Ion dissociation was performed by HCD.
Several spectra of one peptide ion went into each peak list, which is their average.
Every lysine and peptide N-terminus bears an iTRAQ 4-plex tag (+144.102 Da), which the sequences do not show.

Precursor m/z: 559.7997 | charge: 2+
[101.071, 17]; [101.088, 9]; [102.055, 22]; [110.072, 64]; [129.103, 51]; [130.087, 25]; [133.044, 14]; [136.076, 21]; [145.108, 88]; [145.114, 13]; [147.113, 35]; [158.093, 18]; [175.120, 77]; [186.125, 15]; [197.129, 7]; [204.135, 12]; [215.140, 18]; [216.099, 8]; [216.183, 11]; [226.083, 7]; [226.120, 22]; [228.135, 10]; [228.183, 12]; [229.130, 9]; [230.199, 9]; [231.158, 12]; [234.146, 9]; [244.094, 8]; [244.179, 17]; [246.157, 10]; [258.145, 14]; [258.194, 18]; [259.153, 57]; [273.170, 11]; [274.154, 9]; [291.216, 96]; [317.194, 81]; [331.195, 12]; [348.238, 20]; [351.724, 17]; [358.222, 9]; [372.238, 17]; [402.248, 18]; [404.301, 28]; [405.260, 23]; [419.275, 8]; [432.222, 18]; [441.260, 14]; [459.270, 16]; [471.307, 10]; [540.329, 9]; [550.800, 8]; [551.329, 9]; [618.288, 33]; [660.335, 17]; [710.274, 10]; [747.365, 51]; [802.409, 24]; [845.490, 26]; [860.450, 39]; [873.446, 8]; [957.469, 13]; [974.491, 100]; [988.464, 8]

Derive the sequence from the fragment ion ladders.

The precursor's neutral mass is 1117.585 Da, given m/z 559.7997 and charge 2+.

From the C-terminus, the y series, with water plus one proton (19.018) as its origin:
y1 175.120: +156.102 = R
y2 246.157: +71.037 = A
y3 317.194: +71.037 = A
y4 432.222: +115.028 = D
y6 660.335: +228.113 = possibly D + L/I, or E + V, or M + P
y7 747.365: +87.030 = S
y8 860.450: +113.085 = L/I
Step from the final y ion to the whole peptide (MH+): 258.14 = N with the terminal +144.10

Stepping through the b ions from the N-terminus, beginning from a proton (1.007):
b1 259.153: +258.146 = N with the terminal +144.10
b2 372.238: +113.085 = L/I
b3 459.270: +87.032 = S
b(n) 802.409: +343.139 = a gap of unknown composition
b(n) 873.446: +71.037 = A
Last b ion to MH+ minus water: 227.14 = possibly A + R, or L/I + N, or Q + V

Partial sequence: NLS[gap 228.113]DAAR. L stands for leucine or isoleucine, which have the same mass.

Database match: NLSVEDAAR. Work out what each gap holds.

VE accounts for the 228.113 gap (calc. 228.111).
The whole peptide comes to 1117.585 Da, against 1117.585 measured.

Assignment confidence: very high
Annotated peaks: 175.120 is y_1+, 246.157 is y_2+, 317.194 is y_3+, 432.222 is y_4+, 660.335 is y_6+, 747.365 is y_7+, 860.450 is y_8+, 259.153 is b_1+, 372.238 is b_2+, 459.270 is b_3+, 802.409 is b_6+, 873.446 is b_7+, 158.093 is y_1-NH3+, 229.130 is y_2-NH3+, 441.260 is b_3-H2O+, 540.329 is b_4-H2O+, 231.158 is a_1+, 550.800 is precursor-H2O++, 102.055 is E immonium, 145.108 is cleaved tag